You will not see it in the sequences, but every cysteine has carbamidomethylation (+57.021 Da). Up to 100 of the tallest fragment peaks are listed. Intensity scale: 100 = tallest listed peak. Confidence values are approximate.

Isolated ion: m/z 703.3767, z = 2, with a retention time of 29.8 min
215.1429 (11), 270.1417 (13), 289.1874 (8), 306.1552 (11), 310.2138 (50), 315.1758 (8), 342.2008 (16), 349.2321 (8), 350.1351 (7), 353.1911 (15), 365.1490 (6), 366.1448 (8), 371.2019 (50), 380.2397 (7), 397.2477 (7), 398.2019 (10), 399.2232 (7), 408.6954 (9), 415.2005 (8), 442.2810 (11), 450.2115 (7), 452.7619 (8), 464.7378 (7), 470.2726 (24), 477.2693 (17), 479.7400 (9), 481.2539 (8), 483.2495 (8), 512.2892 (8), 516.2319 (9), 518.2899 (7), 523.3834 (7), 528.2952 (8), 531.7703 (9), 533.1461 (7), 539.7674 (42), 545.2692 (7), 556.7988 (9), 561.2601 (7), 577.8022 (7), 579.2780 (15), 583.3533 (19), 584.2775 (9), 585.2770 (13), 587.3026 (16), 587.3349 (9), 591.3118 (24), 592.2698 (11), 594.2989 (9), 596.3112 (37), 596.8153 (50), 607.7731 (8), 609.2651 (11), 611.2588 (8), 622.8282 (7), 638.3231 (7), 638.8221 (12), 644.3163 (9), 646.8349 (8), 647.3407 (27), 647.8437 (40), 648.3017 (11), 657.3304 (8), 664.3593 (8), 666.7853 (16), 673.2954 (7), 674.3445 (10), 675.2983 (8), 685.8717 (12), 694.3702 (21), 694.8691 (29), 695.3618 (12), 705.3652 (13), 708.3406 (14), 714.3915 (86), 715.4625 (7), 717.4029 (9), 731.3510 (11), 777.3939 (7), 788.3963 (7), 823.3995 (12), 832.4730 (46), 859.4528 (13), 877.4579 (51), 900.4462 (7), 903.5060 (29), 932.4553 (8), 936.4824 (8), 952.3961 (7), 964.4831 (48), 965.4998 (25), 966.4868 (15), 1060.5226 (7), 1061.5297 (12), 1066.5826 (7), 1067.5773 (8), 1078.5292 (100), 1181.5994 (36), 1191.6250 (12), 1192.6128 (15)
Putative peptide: ITINSYMLVHSK
Reliability: 0.99
Modifications: none
Mass error: -3.3 ppm
Share of listed intensity explained: 46%
Backbone bonds with an ion: 9 of 11
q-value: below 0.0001
Neutral mass: 1404.739 Da
Residues the ladder does not order: H10-K12
Assigned peaks: 371.2019 -> y3, 470.2726 -> y4, 583.3533 -> y5, 714.3915 -> y6, 877.4579 -> y7, 964.4831 -> y8, 1078.5292 -> y9, 539.7674 -> y9²⁺, 1191.6250 -> y10, 596.3112 -> y10²⁺, 646.8349 -> y11²⁺, 823.3995 -> b7, 936.4824 -> b8, 353.1911 -> y3-H2O, 859.4528 -> y7-H2O, 1060.5226 -> y9-H2O, 587.3026 -> y10-H2O²⁺, 638.3231 -> y11-NH3²⁺, 310.2138 -> b3-H2O, 674.3445 -> b6-H2O, 577.8022 -> b10-H2O²⁺, 694.3702 -> precursor-H2O²⁺, 694.8691 -> precursor-NH3²⁺, 481.2539 -> int MLVH, 596.8153 -> y10²⁺ M+1

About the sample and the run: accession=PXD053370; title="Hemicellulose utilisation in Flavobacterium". The specimen is from Flavobacterium sp. F52. Experimental condition: strain: DSM2064 (UW101); material: whole cells; medium: minimal A medium with glucose. The proteins underwent trypsin digestion. Instrument of acquisition: Orbitrap Fusion.